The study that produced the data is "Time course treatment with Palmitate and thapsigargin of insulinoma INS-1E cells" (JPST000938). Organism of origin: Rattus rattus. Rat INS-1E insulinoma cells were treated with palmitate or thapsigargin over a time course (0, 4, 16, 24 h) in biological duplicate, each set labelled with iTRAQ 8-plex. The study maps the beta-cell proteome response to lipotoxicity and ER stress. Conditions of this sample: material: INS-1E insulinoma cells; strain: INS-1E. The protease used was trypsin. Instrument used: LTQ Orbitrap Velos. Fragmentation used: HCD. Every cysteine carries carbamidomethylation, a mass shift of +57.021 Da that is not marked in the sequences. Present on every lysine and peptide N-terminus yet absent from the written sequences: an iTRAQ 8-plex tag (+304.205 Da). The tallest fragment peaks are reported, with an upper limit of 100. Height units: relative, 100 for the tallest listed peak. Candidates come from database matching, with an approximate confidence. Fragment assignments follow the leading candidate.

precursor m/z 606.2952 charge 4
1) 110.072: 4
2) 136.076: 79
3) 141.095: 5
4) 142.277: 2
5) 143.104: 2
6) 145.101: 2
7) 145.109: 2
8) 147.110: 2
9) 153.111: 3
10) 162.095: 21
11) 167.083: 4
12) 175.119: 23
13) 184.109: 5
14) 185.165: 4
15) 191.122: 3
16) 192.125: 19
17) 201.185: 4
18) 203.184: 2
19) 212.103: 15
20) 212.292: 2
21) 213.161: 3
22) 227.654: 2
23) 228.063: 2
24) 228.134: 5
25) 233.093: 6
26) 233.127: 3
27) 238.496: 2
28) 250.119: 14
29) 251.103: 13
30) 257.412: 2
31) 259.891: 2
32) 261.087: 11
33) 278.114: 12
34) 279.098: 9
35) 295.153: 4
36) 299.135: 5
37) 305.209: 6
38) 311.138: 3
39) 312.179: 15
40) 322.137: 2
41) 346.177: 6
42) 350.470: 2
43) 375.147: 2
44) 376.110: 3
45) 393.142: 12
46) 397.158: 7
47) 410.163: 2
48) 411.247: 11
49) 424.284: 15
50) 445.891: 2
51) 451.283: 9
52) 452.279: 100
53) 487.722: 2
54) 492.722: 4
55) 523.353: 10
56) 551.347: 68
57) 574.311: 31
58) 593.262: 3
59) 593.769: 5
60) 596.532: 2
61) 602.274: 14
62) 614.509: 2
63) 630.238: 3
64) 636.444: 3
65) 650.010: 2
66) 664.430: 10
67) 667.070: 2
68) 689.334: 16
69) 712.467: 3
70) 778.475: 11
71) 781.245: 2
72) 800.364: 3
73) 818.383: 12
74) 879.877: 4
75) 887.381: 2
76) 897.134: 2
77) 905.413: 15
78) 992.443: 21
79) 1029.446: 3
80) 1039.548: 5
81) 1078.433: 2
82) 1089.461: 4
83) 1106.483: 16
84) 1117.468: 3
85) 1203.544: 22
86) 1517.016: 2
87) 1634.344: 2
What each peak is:
175.119	y1+
312.179	y2+
411.247	y3+
574.311	y4+
689.334	y5+
818.383	y6+
905.413	y7+
992.443	y8+
1106.483	y9+
1203.544	y10+
602.274	y10++
879.877	y14++
452.279	b1+
551.347	b2+
664.430	b3+
778.475	b4+
295.153	y2-NH3+
800.364	y6-H2O+
487.722	y8-H2O++
1089.461	y9-NH3+
593.262	y10-H2O++
593.769	y10-NH3++
1039.548	b6-NH3+
424.284	a1+
523.353	a2+
636.444	a3+
184.109	internal PN-CO
185.165	internal VI-CO
212.103	internal PN
213.161	internal VI
228.134	internal IN
250.119	internal NY-CO
251.103	internal YD-CO
278.114	internal NY
279.098	internal YD
299.135	internal PNS
393.142	internal NYD
630.238	internal PNSSED
110.072	imm H
136.076	imm Y
305.209	cleaved tag
Top hit: FVINYDYPNSSEDYVHR
Est. probability: 99%
Modified residues: only the fixed ones
Molecular formula: C103[13C]7H156N27[15N]O34
Theoretical neutral mass: 2421.1544 Da
Matched intensity: 78%
Protein match: RNA helicase (Ddx17, A6HSS3)
Protein positions: 410-426
Neutral mass: 2421.152 Da
Order not shown by the fragments: Y5-Y7